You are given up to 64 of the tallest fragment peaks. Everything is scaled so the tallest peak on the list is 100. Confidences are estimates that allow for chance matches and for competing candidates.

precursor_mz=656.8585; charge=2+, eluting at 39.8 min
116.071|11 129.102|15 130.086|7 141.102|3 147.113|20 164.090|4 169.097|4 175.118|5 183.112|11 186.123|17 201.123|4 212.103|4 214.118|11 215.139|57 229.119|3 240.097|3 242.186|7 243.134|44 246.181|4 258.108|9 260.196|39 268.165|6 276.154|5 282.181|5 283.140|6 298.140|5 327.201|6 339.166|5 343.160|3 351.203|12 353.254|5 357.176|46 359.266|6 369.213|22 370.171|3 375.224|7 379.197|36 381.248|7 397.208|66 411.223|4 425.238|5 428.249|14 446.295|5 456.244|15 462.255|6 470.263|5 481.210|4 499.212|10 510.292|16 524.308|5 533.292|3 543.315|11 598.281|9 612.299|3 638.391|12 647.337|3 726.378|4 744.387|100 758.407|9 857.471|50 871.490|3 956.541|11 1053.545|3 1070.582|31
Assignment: VE(+14.02)NVLPNASEVK (prob. 90%)
Mods: methylation on E2 | Precursor mass error: -0.7 ppm | Backbone bonds with an ion: 10 of 11
Ion assignments: 129.102 (y(1)-H2O), 130.086 (y(1)-NH3), 147.113 (y(1)), 186.123 (NV-CO internal), 201.123 (EV-CO internal), 212.103 (PN internal), 214.118 (NV internal), 215.139 (a(2)), 229.119 (EV internal), 240.097 (E(+14.02)N-H2O internal), 243.134 (b(2)), 246.181 (y(2)), 258.108 (E(+14.02)N internal), 283.140 (PNA internal), 327.201 (NVL internal), 339.166 (b(3)-H2O), 357.176 (b(3)), 370.171 (PNAS internal), 375.224 (y(3)), 428.249 (a(4)), 456.244 (b(4)), 462.255 (y(4)), 470.263 (y(9)-NH3(2+)), 499.212 (PNASE internal), 533.292 (y(5)), 598.281 (PNASEV internal), 647.337 (y(6)), 726.378 (y(7)-H2O), 744.387 (y(7)), 857.471 (y(8)), 956.541 (y(9)), 1070.582 (y(10))

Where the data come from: Sample species: Maribacter sp. MAR_2009_72. Cells pelleted, bead-beating lysis, short SDS-PAGE run, in-gel trypsin digestion, C18 desalting; EASY-nLC 1200 with self-packed C18 column, 85 min gradient, Q Exactive HF data-dependent top 15 acquisition, label-free quantification. Sample conditions: strain: MAR_2009_72 (DSM 29384); material: cells; medium: HaHa_100V with 0.3 g/L casamino acids; treatment: galactose; dose: 2 g/L; time: harvest at OD600 0.25. Proteolysis: trypsin. For these measurements the instrument was Q Exactive HF and fragmentation was done by HCD.